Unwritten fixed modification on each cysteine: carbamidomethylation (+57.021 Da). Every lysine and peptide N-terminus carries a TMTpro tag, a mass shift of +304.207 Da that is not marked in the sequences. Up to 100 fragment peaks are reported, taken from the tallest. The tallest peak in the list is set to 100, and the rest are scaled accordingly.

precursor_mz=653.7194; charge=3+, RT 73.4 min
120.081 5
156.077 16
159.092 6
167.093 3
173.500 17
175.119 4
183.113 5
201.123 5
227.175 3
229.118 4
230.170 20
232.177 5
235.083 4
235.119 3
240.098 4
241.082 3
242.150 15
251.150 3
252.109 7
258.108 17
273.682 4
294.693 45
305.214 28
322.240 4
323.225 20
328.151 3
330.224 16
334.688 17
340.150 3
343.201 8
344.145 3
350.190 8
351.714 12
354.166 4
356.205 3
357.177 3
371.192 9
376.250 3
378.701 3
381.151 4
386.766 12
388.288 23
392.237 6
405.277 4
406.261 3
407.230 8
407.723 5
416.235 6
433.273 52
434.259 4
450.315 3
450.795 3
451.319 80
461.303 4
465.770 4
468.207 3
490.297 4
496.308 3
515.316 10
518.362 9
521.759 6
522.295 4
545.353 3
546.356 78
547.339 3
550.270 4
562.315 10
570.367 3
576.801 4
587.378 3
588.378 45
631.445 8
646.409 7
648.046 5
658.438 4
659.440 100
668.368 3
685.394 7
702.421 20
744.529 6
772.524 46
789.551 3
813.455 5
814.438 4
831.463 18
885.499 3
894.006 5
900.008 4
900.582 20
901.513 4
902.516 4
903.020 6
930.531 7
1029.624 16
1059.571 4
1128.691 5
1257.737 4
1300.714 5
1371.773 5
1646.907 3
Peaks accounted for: int EV-CO = 201.123; int LL = 227.175; int EV = 229.118; int QE-H2O = 240.098; int LQ = 242.150; int NH = 252.109; int QE = 258.108; y(2)^2+ = 294.693; whole tag = 305.214; y(3)-NH3^2+ = 343.201; y(3)^2+ = 351.714; int QEV = 357.177; int LQE = 371.192; int ENH = 381.151; a(1) = 405.277; y(4)-H2O^2+ = 407.230; y(4)-NH3^2+ = 407.723; y(4)^2+ = 416.235; b(1) = 433.273; y(1) = 451.319; y(5)^2+ = 465.770; a(2) = 518.362; b(2) = 546.356; y(2)-H2O = 570.367; y(2) = 588.378; a(3) = 631.445; parent-NH3^3+ = 648.046; b(3) = 659.440; y(3)-NH3 = 685.394; y(3) = 702.421; a(4) = 744.529; b(4) = 772.524; y(4)-H2O = 813.455; y(4)-NH3 = 814.438; y(4) = 831.463; b(5) = 900.582; y(5) = 930.531; b(6) = 1029.624; y(6) = 1059.571; b(7) = 1128.691; b(8) = 1257.737; y(8) = 1300.714; b(9) = 1371.773
Best hit: QLLLQEVENHK (99%)
PTMs: only the fixed ones
Error: -4.2 ppm
Bonds covered: 10 of 10
From protein: Vesicle transport protein SEC20 (Bnip1, Q8VHI8)
Observed mass: 1958.136 Da

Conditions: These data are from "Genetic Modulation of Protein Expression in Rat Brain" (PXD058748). Source species: Rattus norvegicus. Recorded for this sample: material: whole brain. Cleavage enzyme: trypsin. Instrument: Orbitrap Fusion, HCD.